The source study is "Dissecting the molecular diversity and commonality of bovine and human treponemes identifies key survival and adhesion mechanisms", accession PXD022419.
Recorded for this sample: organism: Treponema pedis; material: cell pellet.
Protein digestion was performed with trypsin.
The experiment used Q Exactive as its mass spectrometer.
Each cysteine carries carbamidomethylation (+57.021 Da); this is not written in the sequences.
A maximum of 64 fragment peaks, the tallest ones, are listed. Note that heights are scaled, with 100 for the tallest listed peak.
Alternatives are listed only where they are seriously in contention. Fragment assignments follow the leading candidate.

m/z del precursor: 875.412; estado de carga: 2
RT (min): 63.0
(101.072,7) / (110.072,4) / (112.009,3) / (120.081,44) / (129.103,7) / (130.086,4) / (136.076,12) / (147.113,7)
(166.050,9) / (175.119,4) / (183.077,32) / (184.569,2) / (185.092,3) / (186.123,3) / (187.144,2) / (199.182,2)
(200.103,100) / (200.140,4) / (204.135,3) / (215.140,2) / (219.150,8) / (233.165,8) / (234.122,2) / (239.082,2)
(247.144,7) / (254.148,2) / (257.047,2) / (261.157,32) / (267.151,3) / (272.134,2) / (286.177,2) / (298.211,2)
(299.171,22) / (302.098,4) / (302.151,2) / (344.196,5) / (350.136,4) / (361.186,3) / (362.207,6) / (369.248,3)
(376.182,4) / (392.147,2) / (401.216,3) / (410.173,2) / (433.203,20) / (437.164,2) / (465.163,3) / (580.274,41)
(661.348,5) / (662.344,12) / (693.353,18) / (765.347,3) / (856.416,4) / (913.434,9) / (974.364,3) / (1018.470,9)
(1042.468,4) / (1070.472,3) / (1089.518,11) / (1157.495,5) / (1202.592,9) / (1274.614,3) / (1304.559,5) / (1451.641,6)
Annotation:
147.113: y1
204.135: y2
261.157: y3
376.182: y4
433.203: y5
580.274: y6
693.353: y7
856.416: y8
913.434: y9
1042.468: y10
1157.495: y11
1304.559: y12
1451.641: y13
200.103: b2
299.171: b3
129.103: y1-H2O
130.086: y1-NH3
186.123: y2-H2O
183.077: b2-NH3
219.150: internal VF-CO
247.144: internal VF
302.098: internal N(+0.98)EG
350.136: internal EGY
392.147: internal FN(+0.98)E
410.173: internal FFN(+0.98)
465.163: internal N(+0.98)EGY
101.072: Q immonium
120.081: F immonium
136.076: Y immonium
Candidates, best first:
1) AQVFFN(+0.98)EGYIFGDGGK (0.99)
Modified residues: deamidation on N6 | Elemental formula: C82H112N18O25 | Calculated monoisotopic mass: 1748.8046 Da | Bond coverage: 14 of 15 | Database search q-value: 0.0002 | Neutral mass: 1748.809 Da